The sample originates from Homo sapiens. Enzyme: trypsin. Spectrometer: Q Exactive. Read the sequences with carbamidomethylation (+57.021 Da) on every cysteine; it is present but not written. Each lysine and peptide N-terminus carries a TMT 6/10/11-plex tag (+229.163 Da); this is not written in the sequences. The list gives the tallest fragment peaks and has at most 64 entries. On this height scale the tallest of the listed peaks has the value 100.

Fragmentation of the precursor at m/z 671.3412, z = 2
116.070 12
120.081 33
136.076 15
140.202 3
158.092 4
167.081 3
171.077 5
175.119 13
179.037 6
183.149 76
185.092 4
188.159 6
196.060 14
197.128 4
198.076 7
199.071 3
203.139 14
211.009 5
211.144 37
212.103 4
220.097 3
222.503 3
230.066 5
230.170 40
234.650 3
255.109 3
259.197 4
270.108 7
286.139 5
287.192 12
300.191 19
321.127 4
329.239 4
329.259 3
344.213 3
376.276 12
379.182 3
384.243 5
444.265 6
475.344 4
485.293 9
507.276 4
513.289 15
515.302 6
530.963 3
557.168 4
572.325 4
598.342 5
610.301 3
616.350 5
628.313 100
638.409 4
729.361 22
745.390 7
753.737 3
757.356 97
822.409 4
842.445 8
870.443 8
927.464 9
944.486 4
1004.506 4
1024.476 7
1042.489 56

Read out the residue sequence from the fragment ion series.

Converting the precursor at m/z 671.3412 (2+) to neutral mass gives 1340.668 Da.

b ions read from the N-terminal end; the starting point is a proton (1.007):
b1 287.192: +286.185 = G with the terminal +229.16
b2 384.243: +97.051 = P
b3 513.289: +129.046 = E
b4 628.313: +115.024 = D
b5 757.356: +129.043 = E
b6 870.443: +113.087 = L/I
b7 927.464: +57.021 = G
b8 1042.489: +115.025 = D
MH+ less water exceeds the last b ion by 281.18, corresponding to unidentified residues

That gives GPEDELGD<281.18>; these steps do not settle the rest. Mass does not tell L from I, so L stands for either.

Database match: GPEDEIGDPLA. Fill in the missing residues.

- PLA: calculated 281.174, observed 281.18
The whole peptide comes to 1340.666 Da, against 1340.668 measured.

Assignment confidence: 99%
Fragment ions: {"628.313": "b4", "757.356": "b5", "183.149": "PL-CO internal", "1042.489": "b8", "230.170": "tag ion", "211.144": "PL internal", "729.361": "a5", "300.191": "y3", "513.289": "b3", "203.139": "y2", "287.192": "b1", "485.293": "a3", "927.464": "b7", "842.445": "a6", "870.443": "b6", "270.108": "GDP internal", "1024.476": "b8-H2O", "384.243": "b2", "286.139": "IGD internal", "259.197": "a1", "610.301": "b4-H2O"}